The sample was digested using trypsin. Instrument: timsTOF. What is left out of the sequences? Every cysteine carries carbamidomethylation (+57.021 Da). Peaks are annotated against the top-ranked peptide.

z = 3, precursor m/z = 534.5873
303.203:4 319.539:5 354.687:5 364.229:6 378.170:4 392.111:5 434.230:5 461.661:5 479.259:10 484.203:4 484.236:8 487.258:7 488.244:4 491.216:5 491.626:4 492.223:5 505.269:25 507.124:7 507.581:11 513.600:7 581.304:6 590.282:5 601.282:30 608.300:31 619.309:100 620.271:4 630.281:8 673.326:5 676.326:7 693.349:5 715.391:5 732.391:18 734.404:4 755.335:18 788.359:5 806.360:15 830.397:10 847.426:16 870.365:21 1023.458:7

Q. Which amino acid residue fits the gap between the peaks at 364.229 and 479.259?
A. Peak-to-peak difference 115.030; matches aspartate (D), residue mass 115.027.

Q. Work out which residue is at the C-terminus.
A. Residue: lysine (K).

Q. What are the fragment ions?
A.
y4: 505.269
y5: 619.309
y6: 732.391
y7: 847.426
b3: 364.229
b4: 479.259
b5: 608.300
b6: 755.335
b6++: 378.170
b7: 870.365
b8++: 492.223
y4-H2O: 487.258
y4-NH3: 488.244
y7-NH3: 830.397
b5-H2O: 590.282
b7-CH4SO: 806.360
int(DEM[Oxidation]): 392.111

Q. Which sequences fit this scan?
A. {"HLIDEM[Oxidation]DLNSDRK": "99%"}

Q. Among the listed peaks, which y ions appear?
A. y4, y5, y6 and y7.